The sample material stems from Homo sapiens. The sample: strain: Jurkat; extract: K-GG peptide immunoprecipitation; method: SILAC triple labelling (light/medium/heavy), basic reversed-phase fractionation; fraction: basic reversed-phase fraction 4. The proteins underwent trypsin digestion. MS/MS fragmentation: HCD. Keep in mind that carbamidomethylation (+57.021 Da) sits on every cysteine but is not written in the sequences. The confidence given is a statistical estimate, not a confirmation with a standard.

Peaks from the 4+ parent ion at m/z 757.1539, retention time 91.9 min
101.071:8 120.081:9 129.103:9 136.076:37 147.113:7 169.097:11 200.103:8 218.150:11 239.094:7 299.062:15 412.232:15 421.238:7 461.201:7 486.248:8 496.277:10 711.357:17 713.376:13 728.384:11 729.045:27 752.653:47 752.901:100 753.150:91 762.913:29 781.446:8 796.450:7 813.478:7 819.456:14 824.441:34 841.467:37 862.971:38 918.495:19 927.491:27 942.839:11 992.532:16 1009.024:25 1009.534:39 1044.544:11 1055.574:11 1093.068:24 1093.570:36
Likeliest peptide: QAFRPQLPAYESLVQEIHHYVTSIAK (confidence 99%)
Modifications: none; Elemental formula: C139H213N37O39; Calculated mass: 3024.5821 Da; Explained intensity: 94%; Bond coverage: 14 of 25; Protein match: Midasin (MDN1, Q9NU22); Precursor neutral mass: 3024.586 Da
Annotated peaks:
101.071 8 a1
120.081 9 Imm-F
129.103 9 y1-H2O
136.076 37 Imm-Y
147.113 7 y1
169.097 11 internal PA
200.103 8 b2
218.150 11 y2
239.094 7 ?
299.062 15 ?
412.232 15 b7-H2O 2+
421.238 7 b7 2+
461.201 7 internal PAYE
486.248 8 b4-NH3
496.277 10 b9-H2O 2+
711.357 17 b6-NH3
713.376 13 y12 2+
728.384 11 b6
729.045 27 y19 3+
752.653 47 p-H2O 4+
752.901 100 p-NH3 4+
753.150 91 p-NH3 4+ 13C
762.913 29 y13 2+
781.446 8 y7
796.450 7 ?
813.478 7 a7
819.456 14 y14 2+
824.441 34 b7-NH3
841.467 37 b7
862.971 38 y15 2+
918.495 19 ?
927.491 27 y16 2+
942.839 11 y24 3+
992.532 16 b9-NH3
1009.024 25 y17 2+
1009.534 39 y17 2+ 13C
1044.544 11 y18 2+
1055.574 11 y9
1093.068 24 y19 2+
1093.570 36 y19 2+ 13C